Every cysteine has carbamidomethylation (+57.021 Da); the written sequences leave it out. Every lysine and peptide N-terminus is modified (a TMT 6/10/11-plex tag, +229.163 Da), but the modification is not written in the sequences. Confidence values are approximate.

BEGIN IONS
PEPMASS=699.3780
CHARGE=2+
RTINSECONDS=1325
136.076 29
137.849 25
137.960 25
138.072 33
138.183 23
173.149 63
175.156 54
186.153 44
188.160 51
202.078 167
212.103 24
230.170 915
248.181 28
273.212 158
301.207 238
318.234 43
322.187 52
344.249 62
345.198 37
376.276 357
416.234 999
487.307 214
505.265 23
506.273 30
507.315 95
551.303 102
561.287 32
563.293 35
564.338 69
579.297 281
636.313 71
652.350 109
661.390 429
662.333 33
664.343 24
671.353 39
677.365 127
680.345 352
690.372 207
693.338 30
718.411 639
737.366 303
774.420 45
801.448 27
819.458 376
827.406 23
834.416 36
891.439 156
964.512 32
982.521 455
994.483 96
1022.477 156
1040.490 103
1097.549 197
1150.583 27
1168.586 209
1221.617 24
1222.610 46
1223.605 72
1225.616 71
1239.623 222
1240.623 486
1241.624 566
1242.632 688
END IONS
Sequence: ADYTGPGMK (very high, 99%)
Modified residues: only the fixed ones | Calculated monoisotopic mass: 1396.7426 Da | Bonds covered: 8 of 8 | From protein: DoxX family protein (EU348_09805, A0A411DMF0) | Protein positions: 119-127 | Stretches of unproven order: none
Fragment ions:
| m/z | ion |
|---|---|
| 136.076 | immonium Y |
| 212.103 | GPG internal |
| 230.170 | intact tag |
| 273.212 | a1 |
| 301.207 | b1 |
| 376.276 | y1 |
| 416.234 | b2 |
| 507.315 | y2 |
| 551.303 | a3 |
| 561.287 | b3-18 |
| 564.338 | y3 |
| 579.297 | b3 |
| 652.350 | a4 |
| 661.390 | y4 |
| 662.333 | b4-18 |
| 680.345 | b4 |
| 690.372 | precursor-18^2 |
| 718.411 | y5 |
| 737.366 | b5 |
| 801.448 | y6-18 |
| 819.458 | y6 |
| 834.416 | b6 |
| 891.439 | b7 |
| 964.512 | y7-18 |
| 982.521 | y7 |
| 994.483 | a8 |
| 1022.477 | b8 |
| 1097.549 | y8 |

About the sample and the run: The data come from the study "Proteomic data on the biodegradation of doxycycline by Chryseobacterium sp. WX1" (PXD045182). Sample from Chryseobacterium sp. P567. Recorded for this sample: strain: WX1; material: cells; time: 24 h; medium: doxycycline degradation medium. Cleaved with trypsin. Instrument used: Orbitrap Exploris 480. Fragmentation used: HCD.